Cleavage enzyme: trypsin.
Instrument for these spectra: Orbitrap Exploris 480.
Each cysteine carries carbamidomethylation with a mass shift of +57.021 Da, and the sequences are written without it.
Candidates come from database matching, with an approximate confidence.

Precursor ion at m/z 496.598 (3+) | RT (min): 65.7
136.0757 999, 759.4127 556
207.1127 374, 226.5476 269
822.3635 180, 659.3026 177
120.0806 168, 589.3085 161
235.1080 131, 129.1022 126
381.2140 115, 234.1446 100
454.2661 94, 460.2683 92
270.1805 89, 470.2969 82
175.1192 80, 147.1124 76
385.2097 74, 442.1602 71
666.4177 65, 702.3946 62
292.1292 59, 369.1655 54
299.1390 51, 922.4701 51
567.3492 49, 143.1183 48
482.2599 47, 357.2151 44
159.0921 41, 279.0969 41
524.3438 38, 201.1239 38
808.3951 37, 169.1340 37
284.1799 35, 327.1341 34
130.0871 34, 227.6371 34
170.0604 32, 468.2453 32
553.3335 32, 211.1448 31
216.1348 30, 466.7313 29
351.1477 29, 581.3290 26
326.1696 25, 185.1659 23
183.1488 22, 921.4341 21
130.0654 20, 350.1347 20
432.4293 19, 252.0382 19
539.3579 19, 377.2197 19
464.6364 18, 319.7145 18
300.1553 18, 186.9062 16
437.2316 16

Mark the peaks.
ion	m/z
y_1 +K	147.1124
y_2 +S	234.1446
y_3 +F	381.2140
y_5 +YD	659.3026
y_6 +Y	822.3635
y_7 +V	921.4341
b_3 +LKD	357.2151
b_4 +L	470.2969
b_5 +P	567.3492
b_5++	284.1799
b_6 +V	666.4177
y_1-H2O	129.1022
y_1-NH3	130.0871
y_2-H2O	216.1348
a_5	539.3579
DLP internal	326.1696
DFS internal	350.1347
YYD internal	442.1602
KDLP internal	454.2661
F immonium	120.0806
Y immonium	136.0757

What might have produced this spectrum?
LKDLPVYYDFSK
Estimated confidence: secure, 99%
Probably co-isolated: AYGIEWVR [z=2] - y_1 175.1192, b_2 235.1080, b_3 292.1292, y_3 460.2683, y_4 589.3085, y_5 702.3946, y_6 759.4127